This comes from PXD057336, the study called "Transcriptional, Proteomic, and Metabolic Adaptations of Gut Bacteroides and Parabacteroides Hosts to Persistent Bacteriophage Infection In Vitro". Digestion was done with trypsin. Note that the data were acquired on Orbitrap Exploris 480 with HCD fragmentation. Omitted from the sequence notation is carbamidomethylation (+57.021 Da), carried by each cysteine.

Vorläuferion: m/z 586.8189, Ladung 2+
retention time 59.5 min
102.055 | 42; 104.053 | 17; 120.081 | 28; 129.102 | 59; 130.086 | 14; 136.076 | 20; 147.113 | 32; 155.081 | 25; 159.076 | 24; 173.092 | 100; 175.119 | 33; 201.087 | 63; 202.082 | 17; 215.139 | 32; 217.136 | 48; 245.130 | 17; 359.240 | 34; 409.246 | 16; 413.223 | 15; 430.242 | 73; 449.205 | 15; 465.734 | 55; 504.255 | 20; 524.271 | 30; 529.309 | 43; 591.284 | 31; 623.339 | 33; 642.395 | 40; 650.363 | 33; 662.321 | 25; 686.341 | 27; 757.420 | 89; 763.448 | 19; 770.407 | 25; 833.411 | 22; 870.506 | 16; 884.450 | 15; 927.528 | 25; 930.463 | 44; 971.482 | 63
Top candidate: TGSGLDIVPSAR - near certain, 99%
Mods: none; Molecular formula: C49H85N15O18; Calculated monoisotopic mass: 1171.6197 Da; Precursor error: +3.0 ppm; Backbone bonds with an ion: 8 of 11; Taxon: Bacteroides intestinalis; Observed mass: 1171.623 Da; Order not fixed by the main ion series: T1-G2, P9-A11
What each peak is: {"175.119": "y1", "430.242": "y4", "529.309": "y5", "642.395": "y6", "757.420": "y7", "870.506": "y8", "927.528": "y9", "159.076": "b2", "202.082": "internal GSG"}
Probable co-eluting peptide: AESNFVDYVK, 2+, precursor 586.29. Ions: y1 147.113, b2 201.087, y3 409.246, y4 524.271, y5 623.339, y6 770.407, y7 884.450, y8 971.482